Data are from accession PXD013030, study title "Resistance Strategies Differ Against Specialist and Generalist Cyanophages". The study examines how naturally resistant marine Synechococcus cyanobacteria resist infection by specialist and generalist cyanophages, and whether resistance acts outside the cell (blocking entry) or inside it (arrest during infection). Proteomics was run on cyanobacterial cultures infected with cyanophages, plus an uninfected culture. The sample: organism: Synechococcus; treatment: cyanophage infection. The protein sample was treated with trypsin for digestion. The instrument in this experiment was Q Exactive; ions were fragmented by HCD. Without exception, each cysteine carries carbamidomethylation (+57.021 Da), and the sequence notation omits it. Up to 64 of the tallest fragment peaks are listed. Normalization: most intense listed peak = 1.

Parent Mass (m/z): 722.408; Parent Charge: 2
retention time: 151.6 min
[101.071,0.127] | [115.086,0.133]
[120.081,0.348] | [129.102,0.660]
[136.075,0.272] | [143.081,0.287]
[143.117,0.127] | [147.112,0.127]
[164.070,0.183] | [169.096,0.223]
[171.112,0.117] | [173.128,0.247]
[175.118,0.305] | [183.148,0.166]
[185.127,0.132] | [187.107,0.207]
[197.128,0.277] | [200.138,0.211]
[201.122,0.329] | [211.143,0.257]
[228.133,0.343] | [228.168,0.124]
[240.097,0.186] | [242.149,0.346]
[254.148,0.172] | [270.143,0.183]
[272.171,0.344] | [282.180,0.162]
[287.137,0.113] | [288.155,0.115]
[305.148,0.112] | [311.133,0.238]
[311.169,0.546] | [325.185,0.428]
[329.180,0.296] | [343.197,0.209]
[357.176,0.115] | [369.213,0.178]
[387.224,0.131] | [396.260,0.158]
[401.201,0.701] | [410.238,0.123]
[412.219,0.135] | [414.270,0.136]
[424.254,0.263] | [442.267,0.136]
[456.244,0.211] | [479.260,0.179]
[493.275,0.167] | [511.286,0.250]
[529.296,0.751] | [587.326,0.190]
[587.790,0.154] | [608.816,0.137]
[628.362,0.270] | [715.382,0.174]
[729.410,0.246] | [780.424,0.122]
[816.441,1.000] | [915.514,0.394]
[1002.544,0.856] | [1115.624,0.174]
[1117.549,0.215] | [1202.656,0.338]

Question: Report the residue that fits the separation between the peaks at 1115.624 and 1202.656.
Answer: Observed difference: 87.032. Matching residue: serine (S). Residue mass: 87.032.

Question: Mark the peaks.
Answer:
401.201  y4
729.410  y7 +TVK
1002.544  y10 +SVS
1115.624  y11 +L
1202.656  y12 +S
143.081  b2 +AA
242.149  b3 +V
329.180  b4 +S
442.267  b5 +L
529.296  b6 +S
628.362  b7 +V
816.441  b9 +ST
915.514  b10 +V
311.169  b4-18
424.254  b5-18
511.286  b6-18
115.086  a2
414.270  a5
143.117  int AV-28
169.096  int VS-18
171.112  int AV
173.128  int SL-28
183.148  int PL-28
187.107  int VS
201.122  int SL
211.143  int PL
228.168  int VK
270.143  int SLS-18
288.155  int SLS
387.224  int VSLS
396.260  int KPLG

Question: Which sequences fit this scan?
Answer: AAVSLSVSTVKPLGD 0.99

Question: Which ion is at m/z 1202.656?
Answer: m/z 1202.656 is identified as y12, representing the last 12 residues (SLSVSTVKPLGD), charge 1+.

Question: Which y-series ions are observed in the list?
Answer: y4, y7, y10, y11 and y12.

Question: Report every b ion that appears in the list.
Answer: b2, b3, b4, b5, b6, b7, b9 and b10.